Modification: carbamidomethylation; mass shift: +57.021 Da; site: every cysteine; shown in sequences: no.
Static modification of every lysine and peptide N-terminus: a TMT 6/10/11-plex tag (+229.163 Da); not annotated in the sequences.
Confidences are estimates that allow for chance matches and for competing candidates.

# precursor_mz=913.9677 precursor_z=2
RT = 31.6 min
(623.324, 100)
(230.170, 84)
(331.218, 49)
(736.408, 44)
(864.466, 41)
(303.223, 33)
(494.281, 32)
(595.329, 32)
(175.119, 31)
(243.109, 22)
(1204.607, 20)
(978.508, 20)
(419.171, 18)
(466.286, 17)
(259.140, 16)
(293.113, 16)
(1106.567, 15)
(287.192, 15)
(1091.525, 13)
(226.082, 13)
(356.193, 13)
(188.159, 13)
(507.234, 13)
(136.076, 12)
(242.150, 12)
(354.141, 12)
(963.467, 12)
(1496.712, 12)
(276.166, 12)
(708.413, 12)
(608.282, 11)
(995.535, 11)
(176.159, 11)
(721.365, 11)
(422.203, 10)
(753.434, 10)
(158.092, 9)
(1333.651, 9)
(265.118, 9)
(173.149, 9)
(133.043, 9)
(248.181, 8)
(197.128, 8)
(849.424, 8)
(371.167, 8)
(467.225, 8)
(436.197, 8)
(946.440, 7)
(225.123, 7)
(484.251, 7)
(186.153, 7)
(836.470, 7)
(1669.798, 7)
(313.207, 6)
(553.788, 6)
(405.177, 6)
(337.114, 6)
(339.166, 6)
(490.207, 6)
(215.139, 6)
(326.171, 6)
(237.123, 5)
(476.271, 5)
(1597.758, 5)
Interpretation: TYELQNQLTACTR, probability 0.99
PTMs: only the fixed ones | Formula: C74[13C]4H128N21[15N]O26S | Intensity explained: 82% | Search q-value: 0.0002 | Source protein: Fibronectin type III and SPRY domain-containing protein 1 (Fsd1, A0A9K3Y875) | Protein positions: 77-89 | Organism: Rattus norvegicus | Measured neutral mass: 1825.921 Da | Order not shown by the fragments: none
Annotated peaks:
(623.324, 100) "b3"
(230.170, 84) "intact tag"
(331.218, 49) "b1"
(736.408, 44) "b4"
(864.466, 41) "b5"
(303.223, 33) "a1"
(494.281, 32) "b2"
(595.329, 32) "a3"
(175.119, 31) "y1"
(243.109, 22) "internal QN"
(1204.607, 20) "y10"
(978.508, 20) "b6"
(419.171, 18) "y3-NH3"
(466.286, 17) "a2"
(259.140, 16) "y2-NH3"
(293.113, 16) "internal YE"
(1106.567, 15) "b7"
(287.192, 15) "unassigned"
(1091.525, 13) "y9"
(226.082, 13) "unassigned"
(356.193, 13) "internal LQN"
(188.159, 13) "unassigned"
(507.234, 13) "y4"
(136.076, 12) "immonium Y"
(242.150, 12) "internal LQ"
(354.141, 12) "unassigned"
(963.467, 12) "y8"
(1496.712, 12) "y12"
(276.166, 12) "y2"
(708.413, 12) "a4"
(608.282, 11) "y5"
(995.535, 11) "unassigned"
(176.159, 11) "unassigned"
(721.365, 11) "y6"
(422.203, 10) "unassigned"
(753.434, 10) "unassigned"
(158.092, 9) "y1-NH3"
(1333.651, 9) "y11"
(265.118, 9) "internal YE-CO"
(173.149, 9) "unassigned"
(133.043, 9) "immonium C(cam)"
(248.181, 8) "unassigned"
(197.128, 8) "internal LT-H2O"
(849.424, 8) "y7"
(371.167, 8) "internal QNQ"
(467.225, 8) "unassigned"
(436.197, 8) "y3"
(946.440, 7) "y8-NH3"
(225.123, 7) "unassigned"
(484.251, 7) "internal LQNQ"
(186.153, 7) "unassigned"
(836.470, 7) "a5"
(1669.798, 7) "unassigned"
(313.207, 6) "unassigned"
(553.788, 6) "unassigned"
(405.177, 6) "unassigned"
(337.114, 6) "unassigned"
(339.166, 6) "unassigned"
(490.207, 6) "y4-NH3"
(215.139, 6) "internal LT"
(326.171, 6) "unassigned"
(237.123, 5) "unassigned"
(476.271, 5) "b2-H2O"
(1597.758, 5) "unassigned"

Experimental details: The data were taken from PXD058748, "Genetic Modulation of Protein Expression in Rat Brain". Sample source (organism): Rattus norvegicus. Experimental condition: material: whole brain. The sample was digested using trypsin. Setup: Orbitrap Fusion, HCD.